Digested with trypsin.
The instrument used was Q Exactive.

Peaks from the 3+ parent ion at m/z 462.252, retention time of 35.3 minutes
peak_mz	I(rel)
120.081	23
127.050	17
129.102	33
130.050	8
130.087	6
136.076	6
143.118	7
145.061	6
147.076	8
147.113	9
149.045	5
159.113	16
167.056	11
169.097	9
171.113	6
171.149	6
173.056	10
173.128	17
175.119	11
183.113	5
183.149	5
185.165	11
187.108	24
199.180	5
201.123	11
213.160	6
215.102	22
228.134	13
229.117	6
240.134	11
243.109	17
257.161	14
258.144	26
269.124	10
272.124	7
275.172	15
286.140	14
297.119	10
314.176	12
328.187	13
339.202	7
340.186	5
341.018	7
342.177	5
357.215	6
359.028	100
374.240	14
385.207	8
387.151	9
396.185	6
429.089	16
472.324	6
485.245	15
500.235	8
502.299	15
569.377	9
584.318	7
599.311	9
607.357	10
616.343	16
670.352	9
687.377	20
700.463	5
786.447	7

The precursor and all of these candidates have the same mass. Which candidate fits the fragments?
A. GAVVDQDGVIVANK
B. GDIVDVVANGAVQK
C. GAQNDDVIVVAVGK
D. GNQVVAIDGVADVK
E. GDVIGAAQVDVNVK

B fits best.

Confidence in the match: 99%
Peak identities: 129.10 is y1-H2O | 130.09 is y1-NH3 | 145.06 is a2 | 147.11 is y1 | 173.06 is b2 | 228.13 is internal GAV | 243.11 is internal ANG | 257.16 is y2-H2O | 258.14 is a3 | 275.17 is y2 | 286.14 is b3 | 328.19 is internal DIV | 342.18 is internal VANG | 357.22 is y3-NH3 | 374.24 is y3 | 385.21 is b4 | 500.24 is b5 | 502.30 is y5 | 616.34 is y6 | 670.35 is y7-NH3 | 687.38 is y7 | 786.45 is y8